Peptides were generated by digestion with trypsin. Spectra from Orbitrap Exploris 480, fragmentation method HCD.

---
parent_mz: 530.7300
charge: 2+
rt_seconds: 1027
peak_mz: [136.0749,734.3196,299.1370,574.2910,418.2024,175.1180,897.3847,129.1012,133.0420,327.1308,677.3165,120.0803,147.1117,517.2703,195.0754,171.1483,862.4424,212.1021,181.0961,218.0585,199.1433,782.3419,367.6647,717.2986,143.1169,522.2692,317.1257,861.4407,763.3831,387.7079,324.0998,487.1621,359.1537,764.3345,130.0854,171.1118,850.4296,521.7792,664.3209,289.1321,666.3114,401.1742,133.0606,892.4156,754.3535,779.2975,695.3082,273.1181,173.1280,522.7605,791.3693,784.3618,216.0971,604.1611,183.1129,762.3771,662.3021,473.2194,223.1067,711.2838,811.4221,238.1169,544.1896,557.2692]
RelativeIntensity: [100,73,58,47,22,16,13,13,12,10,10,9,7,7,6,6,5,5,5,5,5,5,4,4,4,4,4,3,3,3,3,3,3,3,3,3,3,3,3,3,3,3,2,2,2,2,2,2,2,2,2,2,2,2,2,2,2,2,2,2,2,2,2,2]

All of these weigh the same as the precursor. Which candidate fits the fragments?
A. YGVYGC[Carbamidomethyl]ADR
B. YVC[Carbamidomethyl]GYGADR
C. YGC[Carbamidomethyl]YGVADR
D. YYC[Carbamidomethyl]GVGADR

D, which is YYC[Carbamidomethyl]GVGADR.

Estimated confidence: secure, 99%
Labelled peaks:
imm Y	136.0749
y7	734.3196
a2	299.1370
y6	574.2910
y4	418.2024
y1	175.1180
y8	897.3847
imm C(cam)	133.0420
b2	327.1308
y5	517.2703
internal-C[Carbamidomethyl]G	218.0585
y7++	367.6647
y7-NH3	717.2986
internal-C[Carbamidomethyl]GV	317.1257
internal-YC[Carbamidomethyl]	324.0998
b3	487.1621
y7-NH3++	359.1537
y4-NH3	401.1742
y2-NH3	273.1181
y6-NH3	557.2692